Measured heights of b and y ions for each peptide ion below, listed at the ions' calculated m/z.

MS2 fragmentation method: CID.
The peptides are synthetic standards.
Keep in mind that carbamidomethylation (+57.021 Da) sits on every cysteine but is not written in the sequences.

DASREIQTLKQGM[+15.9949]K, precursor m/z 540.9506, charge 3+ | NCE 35
187.0713 [16] = b2
294.1482 [8] = y2
304.1653 [12] = y5++
336.6692 [12] = b6++
351.1697 [20] = y3
360.7073 [20] = y6++
400.6985 [24] = b7++
411.2311 [24] = y7++
430.2045 [8] = b4
451.2223 [44] = b8++
475.2604 [40] = y8++
479.2282 [64] = y4
507.7644 [76] = b9++
531.8024 [48] = y9++
559.2471 [60] = b5
596.3237 [12] = y10++
607.3232 [100] = y5
635.8411 [28] = b11++
664.3519 [20] = b12++
672.3311 [80] = b6
674.3743 [12] = y11++
717.8903 [52] = y12++
720.4073 [40] = y6
737.8696 [40] = b13++
753.4089 [4] = y13++
800.3897 [56] = b7
821.4550 [60] = y7
901.4374 [48] = b8
949.5135 [4] = y8
1014.5214 [76] = b9
1142.6165 [12] = b10

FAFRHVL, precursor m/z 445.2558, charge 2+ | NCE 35
132.1019 [1] = y1
219.1128 [5] = b2
231.1703 [13] = y2
330.1743 [10] = b5++
336.2030 [11] = y5++
366.1812 [63] = b3
368.2292 [2] = y3
371.7216 [38] = y6++
379.7085 [100] = b6++
522.2823 [3] = b4
524.3303 [4] = y4
659.3412 [31] = b5
671.3987 [21] = y5
742.4359 [5] = y6
758.4097 [4] = b6

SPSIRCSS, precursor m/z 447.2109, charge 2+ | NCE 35
185.0921 [59] = b2
193.0819 [6] = y2
271.1583 [1] = b5++
272.1241 [8] = b3
351.1736 [12] = b6++
353.1125 [13] = y3
355.1685 [54] = y6++
385.2082 [43] = b4
394.6896 [59] = b7++
403.6949 [94] = y7++
509.2137 [50] = y4
541.3093 [18] = b5
622.2977 [30] = y5
701.3399 [7] = b6
709.3298 [100] = y6
788.3719 [7] = b7
806.3825 [7] = y7

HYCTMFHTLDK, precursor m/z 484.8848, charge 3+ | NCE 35
147.1128 [3] = y1
231.0837 [2] = b3++
262.1397 [6] = y2
281.6076 [3] = b4++
301.1295 [15] = b2
307.1689 [11] = y5++
347.1278 [3] = b5++
375.2238 [6] = y3
380.7030 [11] = y6++
420.6620 [4] = b6++
446.2233 [4] = y7++
461.1602 [4] = b3
476.2715 [50] = y4
489.1915 [3] = b7++
496.7471 [3] = y8++
539.7153 [16] = b8++
562.2078 [18] = b4
576.7625 [19] = y9++
596.2573 [13] = b9++
613.3304 [28] = y5
653.7708 [100] = b10++
658.2941 [35] = y10++
693.2484 [18] = b5
760.3988 [19] = y6
840.3168 [14] = b6
891.4393 [2] = y7
992.4870 [3] = y8

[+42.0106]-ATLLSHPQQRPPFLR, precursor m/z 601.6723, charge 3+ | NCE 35
215.1026 [6] = b2
328.1867 [14] = b3
441.2708 [8] = b4
457.2720 [2] = y7++
521.3013 [3] = y8++
528.3028 [5] = b5
569.8276 [63] = y9++
587.8200 [8] = b10++
629.3770 [6] = y5
638.3571 [21] = y10++
665.3617 [4] = b6
681.8731 [100] = y11++
684.8727 [1] = b12++
738.4152 [73] = y12++
758.4070 [3] = b13++
794.9572 [13] = y13++
814.9490 [3] = b14++
845.4810 [5] = y14++

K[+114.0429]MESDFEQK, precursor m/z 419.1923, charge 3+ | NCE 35
147.1128 [2] = y1
187.5965 [2] = b2++
252.1178 [4] = b3++
275.1714 [5] = y2
276.1448 [23] = y4++
295.6338 [2] = b4++
333.6583 [5] = y5++
353.1472 [20] = b5++
374.1856 [15] = b2
377.1743 [9] = y6++
404.2140 [46] = y3
426.6815 [4] = b6++
441.6956 [4] = y7++
491.2028 [6] = b7++
503.2282 [10] = b3
507.2159 [7] = y8++
551.2824 [21] = y4
555.2321 [7] = b8++
590.2603 [100] = b4
666.3093 [4] = y5
705.2872 [9] = b5
753.3414 [6] = y6
882.3840 [1] = y7

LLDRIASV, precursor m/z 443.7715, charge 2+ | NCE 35
205.1183 [51] = y2
227.1754 [30] = b2
276.1554 [7] = y3
330.6874 [2] = y6++
341.7159 [3] = b6++
342.2024 [5] = b3
385.2320 [22] = b7++
387.2294 [4] = y7++
389.2395 [3] = y4
498.3035 [6] = b4
545.3406 [5] = y5
611.3875 [20] = b5
660.3675 [100] = y6
682.4246 [88] = b6
769.4567 [34] = b7
773.4516 [8] = y7

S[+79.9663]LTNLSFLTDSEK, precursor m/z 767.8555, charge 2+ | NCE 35
276.1554 [1] = y2
281.0897 [4] = b2
363.1874 [9] = y3
382.1374 [5] = b3
478.2144 [20] = y4
496.1803 [5] = b4
577.2904 [1] = y10++
579.2620 [34] = y5
609.2643 [59] = b5
627.8143 [8] = y11++
684.3563 [3] = y12++
692.3461 [29] = y6
696.2964 [4] = b6
839.4146 [36] = y7
843.3648 [3] = b7
926.4465 [100] = y8
956.4489 [4] = b8
1039.5306 [21] = y9
1057.4966 [3] = b9
1153.5735 [21] = y10
1172.5234 [4] = b10
1254.6212 [9] = y11
1259.5555 [1] = b11
1388.5981 [2] = b12

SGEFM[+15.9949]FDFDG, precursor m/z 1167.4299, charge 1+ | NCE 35
421.1718 [2] = b4
568.2072 [11] = b5
600.2300 [3] = y5
715.2756 [21] = b6
747.2654 [9] = y6
830.3026 [43] = b7
894.3339 [16] = y7
977.3710 [76] = b8
1023.3764 [1] = y8
1092.3979 [100] = b9

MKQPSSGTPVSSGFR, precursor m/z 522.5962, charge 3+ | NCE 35
175.1190 [1] = y1
260.1427 [10] = b2
277.1401 [2] = y5++
322.1874 [2] = y2
375.2007 [100] = y7++
379.2088 [11] = y3
388.2013 [11] = b3
409.1973 [22] = b8++
425.7245 [3] = y8++
454.2352 [2] = y9++
457.7237 [5] = b9++
466.2408 [14] = y4
485.2541 [4] = b4
497.7513 [6] = y10++
507.2579 [14] = b10++
541.2673 [7] = y11++
550.7739 [6] = b11++
553.2729 [54] = y5
572.2861 [3] = b5
589.7936 [12] = y12++
594.2899 [4] = b12++
622.8006 [2] = b13++
652.3413 [14] = y6
653.8229 [12] = y13++
659.3181 [3] = b6
696.3348 [2] = b14++
716.3396 [4] = b7
717.8704 [4] = y14++
749.3940 [43] = y7
817.3873 [49] = b8

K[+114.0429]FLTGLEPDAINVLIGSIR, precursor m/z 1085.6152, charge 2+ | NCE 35
375.2350 [1] = y3
390.2136 [4] = b2
432.2565 [13] = y4
503.2976 [11] = b3
545.3406 [7] = y5
604.3453 [8] = b4
658.4246 [18] = y6
661.3668 [6] = b5
757.4930 [6] = y7
774.4509 [17] = b6
783.9461 [2] = y15++
813.4485 [1] = b14++
871.5359 [17] = y8
903.4935 [55] = b7
984.6201 [5] = y9
998.5593 [2] = b18++
1000.5462 [3] = b8
1055.6571 [18] = y10
1115.5731 [6] = b9
1170.6841 [3] = y11
1186.6102 [2] = b10
1267.7368 [100] = y12
1299.6943 [10] = b11
1396.7794 [34] = y13
1413.7373 [2] = b12
1509.8635 [7] = y14
1512.8057 [10] = b13
1566.8850 [25] = y15
1625.8898 [6] = b14
1667.9326 [21] = y16
1738.9738 [13] = b15
1781.0167 [10] = y17
1795.9952 [1] = b16
1928.0851 [1] = y18
1996.1113 [2] = b18

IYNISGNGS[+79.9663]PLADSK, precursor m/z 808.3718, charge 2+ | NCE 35
234.1448 [7] = y2
277.1547 [10] = b2
349.1718 [26] = y3
391.1976 [46] = b3
420.2089 [20] = y4
427.6864 [2] = y8++
504.2816 [18] = b4
513.2186 [1] = y10++
533.2930 [2] = y5
556.7346 [6] = y11++
591.3137 [18] = b5
613.2767 [6] = y12++
630.3457 [57] = y6
648.3351 [5] = b6
670.2981 [29] = y13++
751.8298 [17] = y14++
762.3781 [18] = b7
797.3441 [12] = y7
854.3655 [27] = y8
968.4084 [12] = y9
986.3979 [5] = b9
1025.4299 [59] = y10
1112.4619 [100] = y11
1196.5348 [7] = b11
1225.5460 [18] = y12
1267.5719 [10] = b12
1339.5890 [12] = y13
1382.5988 [13] = b13
1469.6309 [5] = b14

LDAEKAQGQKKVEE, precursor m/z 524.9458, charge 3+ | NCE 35
229.1183 [15] = b2
300.1554 [3] = b3
376.1714 [1] = y3
409.2243 [3] = y7++
429.1980 [2] = b4
471.2380 [1] = b9++
473.2536 [2] = y8++
504.2664 [5] = y4
508.7722 [10] = y9++
535.2855 [4] = b10++
572.8196 [19] = y10++
599.3329 [19] = b11++
628.3301 [11] = b6
632.3614 [4] = y5
637.3409 [15] = y11++
648.8671 [7] = b12++
672.8595 [100] = y12++
713.3884 [23] = b13++
730.3730 [58] = y13++
756.3887 [1] = b7
817.4414 [3] = y7
1016.5371 [2] = y9